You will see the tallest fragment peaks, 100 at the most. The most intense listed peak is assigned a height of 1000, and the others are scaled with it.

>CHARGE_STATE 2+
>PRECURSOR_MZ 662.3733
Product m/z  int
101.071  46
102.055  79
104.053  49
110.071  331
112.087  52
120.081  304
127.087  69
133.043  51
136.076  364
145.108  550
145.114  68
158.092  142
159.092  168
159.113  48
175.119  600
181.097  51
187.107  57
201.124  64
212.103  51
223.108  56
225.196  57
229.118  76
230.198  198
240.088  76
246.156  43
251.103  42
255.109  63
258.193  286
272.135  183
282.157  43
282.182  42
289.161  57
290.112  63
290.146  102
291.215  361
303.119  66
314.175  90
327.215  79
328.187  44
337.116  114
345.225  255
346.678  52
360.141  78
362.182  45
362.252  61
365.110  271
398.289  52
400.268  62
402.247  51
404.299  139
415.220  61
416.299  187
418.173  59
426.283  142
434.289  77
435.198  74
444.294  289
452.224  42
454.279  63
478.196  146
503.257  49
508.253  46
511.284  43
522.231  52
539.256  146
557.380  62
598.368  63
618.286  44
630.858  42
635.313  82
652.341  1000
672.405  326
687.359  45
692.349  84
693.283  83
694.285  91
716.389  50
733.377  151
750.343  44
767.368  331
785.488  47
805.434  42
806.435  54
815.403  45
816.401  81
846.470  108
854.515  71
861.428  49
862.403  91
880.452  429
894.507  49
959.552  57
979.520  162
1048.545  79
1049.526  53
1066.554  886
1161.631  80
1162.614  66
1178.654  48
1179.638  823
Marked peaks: y1 175.119, y2 289.161, y3 452.224, y4 539.256, y5 652.341, y6 767.368, y7 880.452, y8 979.520, y9 1066.554, b1 258.193, b2 345.225, b3 444.294, b4 557.380, b5 672.405, b6 785.488, y1-17 158.092, y2-17 272.135, y3-17 435.198, y4-17 522.231, y5-17 635.313, y6-17 750.343, y9-18 1048.545, y9-17 1049.526, b2-18 327.215, b3-18 426.283, b7-18 854.515, a1 230.198, a3 416.299, internal SV-28 159.113, internal SV 187.107, internal LS 201.124, internal SY-28 223.108, internal LD 229.118, internal SY 251.103, internal VLD 328.187, internal SVLD 415.220, imm. R-17 112.087, imm. Y 136.076, tag ion 145.108
Putative peptide: [iTRAQ4plex]-LSVLDLSYNR - secure
Theoretical neutral mass: 1322.7316 Da
Precursor mass error: +0.3 ppm
Intensity explained: 57%
Backbone bonds with an ion: 9 of 9
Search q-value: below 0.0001
Residues the ladder does not order: none

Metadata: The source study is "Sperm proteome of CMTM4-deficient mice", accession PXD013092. The biological source of the sample is Mus musculus. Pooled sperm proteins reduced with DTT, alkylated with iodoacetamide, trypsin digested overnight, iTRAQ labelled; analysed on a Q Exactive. Conditions of this sample: material: sperm; itraq mix: Cmtm4 knockout and wild type. Protease used: trypsin. Note that the instrument was Q Exactive.